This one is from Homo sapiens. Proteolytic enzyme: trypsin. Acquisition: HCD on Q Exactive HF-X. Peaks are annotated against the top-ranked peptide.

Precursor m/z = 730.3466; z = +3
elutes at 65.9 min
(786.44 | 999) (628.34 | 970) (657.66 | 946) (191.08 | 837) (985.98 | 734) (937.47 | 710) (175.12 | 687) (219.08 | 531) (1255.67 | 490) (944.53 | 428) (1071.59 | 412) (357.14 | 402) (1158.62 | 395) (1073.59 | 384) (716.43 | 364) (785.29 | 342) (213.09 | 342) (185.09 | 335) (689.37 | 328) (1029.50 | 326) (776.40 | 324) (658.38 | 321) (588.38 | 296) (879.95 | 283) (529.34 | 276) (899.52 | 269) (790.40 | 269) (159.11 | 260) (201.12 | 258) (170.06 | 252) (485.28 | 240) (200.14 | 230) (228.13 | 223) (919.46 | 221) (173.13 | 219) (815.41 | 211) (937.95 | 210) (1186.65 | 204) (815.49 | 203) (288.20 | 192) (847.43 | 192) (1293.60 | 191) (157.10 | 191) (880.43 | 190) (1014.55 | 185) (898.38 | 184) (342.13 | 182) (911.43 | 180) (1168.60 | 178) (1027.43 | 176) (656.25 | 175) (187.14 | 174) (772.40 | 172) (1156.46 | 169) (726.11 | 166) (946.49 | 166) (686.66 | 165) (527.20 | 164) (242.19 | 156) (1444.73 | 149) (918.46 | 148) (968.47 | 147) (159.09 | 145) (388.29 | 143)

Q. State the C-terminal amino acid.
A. K = lysine.

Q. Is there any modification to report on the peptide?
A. No modification to report.

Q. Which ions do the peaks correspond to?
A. 657.66 (y17 3+), 191.08 (a2), 985.98 (y17 2+), 937.47 (y16 2+), 219.08 (b2), 944.53 (y8), 1073.59 (y9), 716.43 (y6), 1029.50 (y18 2+), 588.38 (y5), 879.95 (y15 2+), 815.41 (y14 2+), 1186.65 (y10), 815.49 (y7), 342.13 (int PDE), 656.25 (int PDEGQE), 686.66 (y18 3+), 1444.73 (y12), 388.29 (y3)

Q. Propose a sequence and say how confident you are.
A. MSPDEGQEELEEVQAELKK, confident, 99%